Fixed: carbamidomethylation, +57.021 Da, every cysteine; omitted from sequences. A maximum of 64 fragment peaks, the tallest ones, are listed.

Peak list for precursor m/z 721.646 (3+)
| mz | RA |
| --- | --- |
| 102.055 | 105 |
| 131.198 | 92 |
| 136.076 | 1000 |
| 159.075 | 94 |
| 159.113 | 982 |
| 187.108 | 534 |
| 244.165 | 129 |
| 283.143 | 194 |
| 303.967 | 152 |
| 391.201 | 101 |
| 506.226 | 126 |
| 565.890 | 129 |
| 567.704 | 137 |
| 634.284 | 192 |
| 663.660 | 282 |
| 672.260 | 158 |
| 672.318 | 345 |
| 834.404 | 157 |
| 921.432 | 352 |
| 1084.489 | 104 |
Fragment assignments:
136.076: immonium Y
159.113: a(2)
187.108: b(2)
921.432: y(8)
634.284: y(5)
834.404: y(7)
244.165: y(2)
506.226: y(4)
102.055: immonium E
1084.489: y(9)
391.201: y(3)
159.075: internal-AS
Peptide: SVASNQSEM(+15.99)EYSSLQDM(+15.99)PK
Estimated confidence: fairly confident
Chemical formula: C87H139N23O37S2
Share of listed intensity explained: 72%
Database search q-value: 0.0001
Source protein: Cell cycle and apoptosis regulator protein 2 (Ccar2, Q8VDP4)
Order not shown by the fragments: S1-V2, A3-E10, S13-L14, P18-K19

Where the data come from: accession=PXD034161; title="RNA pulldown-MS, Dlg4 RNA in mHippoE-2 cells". Source species: Mus musculus. Sample conditions: strain: mHippoE-2; material: hippocampal cell line lysate; extract: RNA pulldown, streptavidin-agarose, biotin elution. Protease: trypsin. The experiment used Q Exactive HF as its mass spectrometer.